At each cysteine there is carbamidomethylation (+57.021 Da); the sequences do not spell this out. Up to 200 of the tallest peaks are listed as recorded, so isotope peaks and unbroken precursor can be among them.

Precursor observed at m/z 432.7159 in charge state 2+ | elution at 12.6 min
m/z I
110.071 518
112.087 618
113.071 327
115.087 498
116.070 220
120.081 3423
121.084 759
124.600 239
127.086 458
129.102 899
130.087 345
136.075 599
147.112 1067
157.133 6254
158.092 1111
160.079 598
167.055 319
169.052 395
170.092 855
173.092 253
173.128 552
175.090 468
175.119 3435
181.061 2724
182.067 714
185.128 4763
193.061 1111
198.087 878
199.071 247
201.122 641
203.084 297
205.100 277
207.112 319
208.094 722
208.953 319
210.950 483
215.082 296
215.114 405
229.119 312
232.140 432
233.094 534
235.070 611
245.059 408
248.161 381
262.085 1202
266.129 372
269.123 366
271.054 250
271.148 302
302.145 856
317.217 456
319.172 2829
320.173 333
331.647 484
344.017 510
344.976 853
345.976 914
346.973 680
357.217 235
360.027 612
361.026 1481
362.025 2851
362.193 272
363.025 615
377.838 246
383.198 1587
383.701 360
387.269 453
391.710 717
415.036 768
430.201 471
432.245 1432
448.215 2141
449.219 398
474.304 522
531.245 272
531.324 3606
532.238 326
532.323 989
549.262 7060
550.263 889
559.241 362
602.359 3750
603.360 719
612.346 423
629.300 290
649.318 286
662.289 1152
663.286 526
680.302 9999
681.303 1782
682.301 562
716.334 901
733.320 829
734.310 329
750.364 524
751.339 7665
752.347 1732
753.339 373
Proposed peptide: IAMTESGR (very high, 99%)
PTMs: none; Molecular formula: C34H61N11O13S; Theoretical neutral mass: 863.4171 Da; Cleavages seen: 7 of 7; Specificity: one end was not made by the enzyme
Labelled peaks:
  112.087 imm R-NH3
  157.133 a2
  158.092 y1-NH3
  175.090 AM-CO internal
  175.119 y1
  185.128 b2
  203.084 AM internal
  205.100 MT-CO internal
  215.114 y2-NH3
  232.140 y2
  233.094 MT internal
  266.129 y5-H2O++
  302.145 y3-NH3
  319.172 y3
  320.173 y3 isotope
  331.647 y6-H2O++
  430.201 y4-H2O
  448.215 y4
  449.219 y4 isotope
  532.238 y5-NH3
  549.262 y5
  550.263 y5 isotope
  662.289 y6-H2O
  663.286 y6-H2O isotope
  680.302 y6
  681.303 y6 isotope
  682.301 y6 2nd isotope
  734.310 y7-NH3
  751.339 y7
  752.347 y7 isotope

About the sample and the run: The peptides come from proteins digested with trypsin. The instrument in this experiment was Q Exactive; ions were fragmented by HCD.